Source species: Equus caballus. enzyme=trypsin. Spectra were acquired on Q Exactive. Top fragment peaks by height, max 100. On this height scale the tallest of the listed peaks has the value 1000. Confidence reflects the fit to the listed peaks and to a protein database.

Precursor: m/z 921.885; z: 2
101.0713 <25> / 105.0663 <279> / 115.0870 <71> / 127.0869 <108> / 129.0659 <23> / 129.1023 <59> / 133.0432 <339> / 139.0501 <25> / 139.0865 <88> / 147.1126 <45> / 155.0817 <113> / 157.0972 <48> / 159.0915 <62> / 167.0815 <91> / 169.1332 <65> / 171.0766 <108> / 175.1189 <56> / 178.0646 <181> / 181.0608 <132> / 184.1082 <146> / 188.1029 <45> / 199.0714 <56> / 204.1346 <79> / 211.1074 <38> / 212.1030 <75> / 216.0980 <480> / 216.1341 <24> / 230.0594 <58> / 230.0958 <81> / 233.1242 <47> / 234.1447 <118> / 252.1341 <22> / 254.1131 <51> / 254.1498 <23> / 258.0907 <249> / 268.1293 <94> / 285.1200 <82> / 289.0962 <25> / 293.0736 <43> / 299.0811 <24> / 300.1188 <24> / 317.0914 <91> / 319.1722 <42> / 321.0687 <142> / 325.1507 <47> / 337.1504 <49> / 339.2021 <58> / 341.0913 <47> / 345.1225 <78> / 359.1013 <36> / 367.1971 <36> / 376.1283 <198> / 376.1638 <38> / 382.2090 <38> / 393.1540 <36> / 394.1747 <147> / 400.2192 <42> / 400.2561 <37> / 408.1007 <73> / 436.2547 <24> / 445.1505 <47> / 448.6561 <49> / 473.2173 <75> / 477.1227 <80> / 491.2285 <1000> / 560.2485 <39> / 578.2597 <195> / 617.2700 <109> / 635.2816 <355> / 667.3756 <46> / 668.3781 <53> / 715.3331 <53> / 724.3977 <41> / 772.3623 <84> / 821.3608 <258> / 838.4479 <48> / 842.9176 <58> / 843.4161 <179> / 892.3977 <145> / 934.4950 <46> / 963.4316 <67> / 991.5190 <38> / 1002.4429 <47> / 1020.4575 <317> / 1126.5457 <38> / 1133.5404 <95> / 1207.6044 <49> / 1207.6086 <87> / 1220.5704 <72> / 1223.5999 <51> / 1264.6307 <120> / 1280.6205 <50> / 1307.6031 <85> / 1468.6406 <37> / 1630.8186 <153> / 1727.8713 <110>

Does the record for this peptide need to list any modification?
Reportable modification: yes; carbamidomethylation on C3, carbamidomethylation on C4 and carbamidomethylation on C15.

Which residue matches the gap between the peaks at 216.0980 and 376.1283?
That is a gap of 160.0303, so it matches cysteine (C) with carbamidomethylation (residue mass 160.0306).

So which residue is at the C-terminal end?
Lysine (K).

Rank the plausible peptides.
1. SQC[+57.0215]C[+57.0215]SSLGAAWGSPC[+57.0215]SK | 99%

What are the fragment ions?
147.1126: y1+ +K
234.1447: y2+ +S
394.1747: y3+ +C[+57.0215]
491.2285: y4+ +P
578.2597: y5+ +S
635.2816: y6+ +G
821.3608: y7+ +W
892.3977: y8+ +A
963.4316: y9+ +A
1020.4575: y10+ +G
1133.5404: y11+ +L
1220.5704: y12+ +S
1307.6031: y13+ +S
216.0980: b2+ +SQ
376.1283: b3+ +C[+57.0215]
129.1023: y1-H2O+
216.1341: y2-H2O+
376.1638: y3-H2O+
473.2173: y4-H2O+
560.2485: y5-H2O+
617.2700: y6-H2O+
1002.4429: y10-H2O+
199.0714: b2-NH3+
359.1013: b3-NH3+
188.1029: a2+
129.0659: int. GA
230.0958: int. PC[+57.0215]-CO
258.0907: int. PC[+57.0215]
289.0962: int. QC[+57.0215]
293.0736: int. C[+57.0215]C[+57.0215]-CO
321.0687: int. C[+57.0215]C[+57.0215]
345.1225: int. SPC[+57.0215]
408.1007: int. C[+57.0215]C[+57.0215]S
101.0713: Q immonium
133.0432: C(cam) immonium
159.0915: W immonium